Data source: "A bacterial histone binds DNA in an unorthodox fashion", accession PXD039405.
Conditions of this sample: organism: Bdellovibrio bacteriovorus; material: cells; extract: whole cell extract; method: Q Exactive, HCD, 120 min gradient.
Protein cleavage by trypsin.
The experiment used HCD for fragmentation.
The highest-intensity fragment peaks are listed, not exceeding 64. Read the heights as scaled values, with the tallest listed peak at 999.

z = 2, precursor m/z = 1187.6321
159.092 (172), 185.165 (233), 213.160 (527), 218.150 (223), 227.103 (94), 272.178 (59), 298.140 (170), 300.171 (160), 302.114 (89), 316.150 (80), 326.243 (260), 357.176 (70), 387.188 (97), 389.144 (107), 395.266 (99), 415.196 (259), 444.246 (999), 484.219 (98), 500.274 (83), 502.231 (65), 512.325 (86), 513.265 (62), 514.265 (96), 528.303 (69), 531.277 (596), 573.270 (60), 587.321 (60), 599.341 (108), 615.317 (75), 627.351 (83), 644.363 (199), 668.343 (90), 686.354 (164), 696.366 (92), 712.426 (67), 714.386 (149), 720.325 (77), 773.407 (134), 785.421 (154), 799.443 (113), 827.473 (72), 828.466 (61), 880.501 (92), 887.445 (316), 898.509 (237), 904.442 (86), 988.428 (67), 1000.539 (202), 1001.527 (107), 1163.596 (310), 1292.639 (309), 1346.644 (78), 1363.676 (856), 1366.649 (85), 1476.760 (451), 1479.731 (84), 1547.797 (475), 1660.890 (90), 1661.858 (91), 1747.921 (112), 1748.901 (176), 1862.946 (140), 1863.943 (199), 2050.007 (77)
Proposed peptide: IVLWDSLAIAEYLNELSPEAK (99%)
PTMs: none
Formula: C110H172N24O34
Theoretical neutral mass: 2373.2468 Da
Error: +1.2 ppm
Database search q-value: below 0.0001
Species: Bdellovibrio bacteriovorus
Neutral mass: 2373.250 Da
Residues whose order the peaks leave open: I1-V2, P18-E19, A20-K21
Fragment annotation:
159.092 172 imm. W
185.165 233 a2
213.160 527 b2
218.150 223 y2
227.103 94 int. PE
272.178 59 int. LW-28
298.140 170 int. PEA
300.171 160 int. LW
302.114 89 int. WD
316.150 80 int. DSL
326.243 260 b3
357.176 70 int. LNE
387.188 97 int. DSLA
389.144 107 int. WDS
395.266 99 n/a
415.196 259 int. LWD
444.246 999 y4
484.219 98 n/a
500.274 83 n/a
502.231 65 int. LWDS
512.325 86 b4
513.265 62 y5-18
514.265 96 int. VLWD
528.303 69 n/a
531.277 596 y5
573.270 60 n/a
587.321 60 n/a
599.341 108 n/a
615.317 75 n/a
627.351 83 b5
644.363 199 y6
668.343 90 n/a
686.354 164 n/a
696.366 92 b6-18
712.426 67 n/a
714.386 149 b6
720.325 77 n/a
773.407 134 y7
785.421 154 n/a
799.443 113 n/a
827.473 72 b7
828.466 61 n/a
880.501 92 b8-18
887.445 316 y8
898.509 237 b8
904.442 86 n/a
988.428 67 n/a
1000.539 202 y9
1001.527 107 n/a
1163.596 310 y10
1292.639 309 y11
1346.644 78 y12-17
1363.676 856 y12
1366.649 85 n/a
1476.760 451 y13
1479.731 84 n/a
1547.797 475 y14
1660.890 90 y15
1661.858 91 n/a
1747.921 112 y16
1748.901 176 n/a
1862.946 140 y17
1863.943 199 y17 iso1
2050.007 77 n/a